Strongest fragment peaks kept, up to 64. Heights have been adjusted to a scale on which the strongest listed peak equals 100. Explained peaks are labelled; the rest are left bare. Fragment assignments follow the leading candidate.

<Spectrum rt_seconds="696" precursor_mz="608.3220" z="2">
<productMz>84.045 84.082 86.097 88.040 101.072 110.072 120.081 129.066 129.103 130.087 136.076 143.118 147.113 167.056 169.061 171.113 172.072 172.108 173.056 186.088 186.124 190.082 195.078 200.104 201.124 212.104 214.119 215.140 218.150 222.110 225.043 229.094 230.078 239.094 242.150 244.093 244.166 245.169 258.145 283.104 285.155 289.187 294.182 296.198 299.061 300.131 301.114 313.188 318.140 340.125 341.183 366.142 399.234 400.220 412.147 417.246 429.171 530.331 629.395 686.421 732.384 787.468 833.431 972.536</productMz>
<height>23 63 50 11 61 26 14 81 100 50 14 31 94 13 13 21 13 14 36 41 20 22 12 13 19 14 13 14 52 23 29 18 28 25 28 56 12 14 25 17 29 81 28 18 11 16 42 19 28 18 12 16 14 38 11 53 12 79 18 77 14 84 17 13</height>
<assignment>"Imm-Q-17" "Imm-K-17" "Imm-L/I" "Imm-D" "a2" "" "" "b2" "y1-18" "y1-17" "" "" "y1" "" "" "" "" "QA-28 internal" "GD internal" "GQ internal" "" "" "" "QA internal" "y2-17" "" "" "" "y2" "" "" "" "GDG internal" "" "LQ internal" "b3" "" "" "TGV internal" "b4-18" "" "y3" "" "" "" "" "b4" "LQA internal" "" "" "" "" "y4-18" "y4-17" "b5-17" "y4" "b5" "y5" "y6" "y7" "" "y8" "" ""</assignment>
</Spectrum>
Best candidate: AGDGQTGVLQAAK [confident]
PTMs: none; Explained intensity: 71%; Bond coverage: 11 of 12; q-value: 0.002; Source protein: Large ribosomal subunit protein uL4 (rplD, A0A0K2G9L7); Residues: 156-168; Precursor neutral mass: 1214.629 Da; Peptide ends: one end was not made by the enzyme; Residues whose order the peaks leave open: A1-G2

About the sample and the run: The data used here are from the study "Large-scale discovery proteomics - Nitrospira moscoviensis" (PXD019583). Sample source (organism): Nitrospira moscoviensis. The sample: strain: M-1; genome: NZ_CP011801.1; material: cells; medium: NOB mineral salts medium with nitrite; setting: membrane bioreactor, steady state; extract: membrane protein fraction (DDM solubilised). Protease for the digest: trypsin. What were the spectra measured on? Q Exactive.